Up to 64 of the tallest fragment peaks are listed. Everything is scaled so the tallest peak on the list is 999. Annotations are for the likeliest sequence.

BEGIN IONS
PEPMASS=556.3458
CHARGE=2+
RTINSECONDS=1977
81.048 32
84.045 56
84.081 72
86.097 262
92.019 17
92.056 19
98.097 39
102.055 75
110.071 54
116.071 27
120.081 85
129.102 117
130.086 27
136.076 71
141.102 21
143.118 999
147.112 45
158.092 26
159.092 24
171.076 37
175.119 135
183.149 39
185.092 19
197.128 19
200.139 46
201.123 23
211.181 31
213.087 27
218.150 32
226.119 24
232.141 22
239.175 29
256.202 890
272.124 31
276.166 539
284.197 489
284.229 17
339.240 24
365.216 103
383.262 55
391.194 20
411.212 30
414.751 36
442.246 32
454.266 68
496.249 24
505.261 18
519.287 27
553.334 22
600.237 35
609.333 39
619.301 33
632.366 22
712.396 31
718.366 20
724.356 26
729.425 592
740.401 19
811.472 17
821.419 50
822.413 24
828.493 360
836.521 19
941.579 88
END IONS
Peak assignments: 175.119 [y1 +R], 276.166 [y2 +T], 391.194 [y3 +D], 519.287 [y4 +K], 632.366 [y5 +L], 729.425 [y6 +P], 365.216 [y6++], 828.493 [y7 +V], 414.751 [y7++], 941.579 [y8 +I], 284.197 [b2 +[Carbamidomethyl]-II], 383.262 [b3 +V], 836.521 [b7], 158.092 [y1-NH3], 712.396 [y6-NH3], 811.472 [y7-NH3], 143.118 [a1], 256.202 [a2], 197.128 [internal-VP], 339.240 [internal-PLK], 454.266 [internal-PLKD], 84.081 [imm K-NH3], 86.097 [imm L/I]
Sequence: [Carbamidomethyl]-IIVPLKDTR
Estimated confidence: 0.80
Could also be: none found
Observed mass: 1110.677 Da

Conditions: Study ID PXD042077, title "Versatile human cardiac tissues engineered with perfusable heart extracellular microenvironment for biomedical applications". The sample originates from Sus scrofa domesticus. Experimental condition: material: decellularized heart extracellular matrix hydrogel. Digestion: trypsin. Fragmentation was carried out by HCD, with Q Exactive HF as the instrument.